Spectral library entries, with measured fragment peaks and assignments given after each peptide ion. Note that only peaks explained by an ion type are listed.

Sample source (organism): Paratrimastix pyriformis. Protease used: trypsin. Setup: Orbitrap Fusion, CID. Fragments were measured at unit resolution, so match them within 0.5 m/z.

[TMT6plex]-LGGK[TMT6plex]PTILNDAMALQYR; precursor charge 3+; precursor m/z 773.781
343.38 12 b1
407.70 8 b4 2+
506.92 14 b6 2+
563.35 25 b7 2+
579.24 5 y4
620.10 26 b8 2+
650.28 10 y5
676.98 20 b9 2+
725.71 6 b10-H2O 2+
734.50 100 b10 2+
767.84 11 parent-H2O 3+
814.48 4 b4
835.62 21 b12 2+
852.56 45 y7
870.89 21 b13 2+
927.38 11 b14 2+
960.44 4 y15 2+
967.39 10 y8
989.10 31 y16 2+
991.61 9 b15 2+
1073.46 7 b16 2+
1081.44 55 y9
1194.64 13 y10
1195.64 4 y10 13C
1307.91 4 y11
1505.83 11 y13
1506.88 5 y13 13C
ID confidence: firm

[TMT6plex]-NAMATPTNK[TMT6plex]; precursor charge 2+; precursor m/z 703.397
316.34 11 a1
344.30 29 b1
376.36 16 y1
387.33 14 a2
415.30 40 b2
490.33 9 y2
518.26 8 a3
546.19 51 b3
589.25 9 a4
591.50 6 y3
617.28 54 b4
618.29 5 b4 13C
688.40 100 y4
689.36 5 y4 13C
694.41 76 parent-H2O 2+
718.35 54 b5
789.48 34 y5
860.58 49 y6
861.69 6 y6 13C
916.52 6 b7
991.47 34 y7
992.38 4 y7 13C
1030.49 10 b8
1045.43 8 y8-NH3
1062.61 13 y8
ID confidence: firm

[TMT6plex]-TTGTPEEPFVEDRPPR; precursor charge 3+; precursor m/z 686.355
263.31 27 y4 2+
320.74 8 y5 2+
369.27 7 y3
489.14 8 b3
499.28 13 y8-H2O 2+
525.18 16 y4
556.74 100 y9 2+
576.34 6 y15 3+
590.21 22 b4
621.52 57 y10 2+
640.29 8 y5
677.20 18 y11-NH3 2+ or y11-H2O 2+
680.26 12 parent-H2O 3+
709.28 7 b11 2+
734.34 7 y12 2+
752.34 15 y6-NH3
816.33 21 b6
844.84 25 b13 2+
863.93 8 y15 2+
868.29 6 y7
945.48 48 b7
1532.69 23 b12
1533.61 6 b12 13C
ID confidence: firm